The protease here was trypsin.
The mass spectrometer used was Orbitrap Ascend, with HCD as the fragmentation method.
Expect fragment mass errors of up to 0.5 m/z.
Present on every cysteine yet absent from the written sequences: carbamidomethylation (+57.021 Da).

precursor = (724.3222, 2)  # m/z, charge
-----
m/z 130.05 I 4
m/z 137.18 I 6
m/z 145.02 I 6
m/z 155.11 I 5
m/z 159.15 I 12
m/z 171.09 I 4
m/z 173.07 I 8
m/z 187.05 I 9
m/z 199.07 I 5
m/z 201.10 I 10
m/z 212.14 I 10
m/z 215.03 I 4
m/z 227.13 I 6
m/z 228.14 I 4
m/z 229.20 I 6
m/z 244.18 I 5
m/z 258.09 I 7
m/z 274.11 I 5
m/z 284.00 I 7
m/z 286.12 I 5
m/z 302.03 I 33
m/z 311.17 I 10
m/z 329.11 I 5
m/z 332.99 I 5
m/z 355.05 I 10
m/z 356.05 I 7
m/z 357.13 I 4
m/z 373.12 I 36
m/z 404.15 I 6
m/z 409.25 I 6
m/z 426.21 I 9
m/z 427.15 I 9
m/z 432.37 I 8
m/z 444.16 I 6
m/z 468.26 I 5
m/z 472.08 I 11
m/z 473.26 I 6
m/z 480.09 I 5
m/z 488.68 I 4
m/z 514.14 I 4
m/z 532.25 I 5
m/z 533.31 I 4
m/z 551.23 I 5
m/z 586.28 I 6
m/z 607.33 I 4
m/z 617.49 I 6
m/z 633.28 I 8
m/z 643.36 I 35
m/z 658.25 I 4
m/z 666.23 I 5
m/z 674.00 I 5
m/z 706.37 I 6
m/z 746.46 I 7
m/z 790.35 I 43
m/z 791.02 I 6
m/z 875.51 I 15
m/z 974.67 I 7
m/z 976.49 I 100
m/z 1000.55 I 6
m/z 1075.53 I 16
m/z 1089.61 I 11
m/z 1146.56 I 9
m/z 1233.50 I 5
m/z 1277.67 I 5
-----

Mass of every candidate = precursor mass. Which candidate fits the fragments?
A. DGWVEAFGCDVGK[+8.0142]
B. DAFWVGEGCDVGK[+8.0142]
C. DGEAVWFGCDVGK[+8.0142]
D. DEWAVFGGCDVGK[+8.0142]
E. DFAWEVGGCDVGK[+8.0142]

It is C, DGEAVWFGCDVGK[+8.0142].

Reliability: secure
Marked peaks: {"y2+": 212.14, "y3+": 311.17, "y4+": 426.21, "y5+": 586.28, "y6+": 643.36, "y7+": 790.35, "y8+": 976.49, "y8++": 488.68, "y9+": 1075.53, "y10+": 1146.56, "b2+": 173.07, "b3+": 302.03, "b4+": 373.12, "b5+": 472.08, "b6+": 658.25, "y1-H2O+": 137.18, "y4-NH3+": 409.25, "b3-H2O+": 284.00, "b4-H2O+": 355.05, "a2+": 145.02, "a3+": 274.11, "a5+": 444.16, "imm W": 159.15}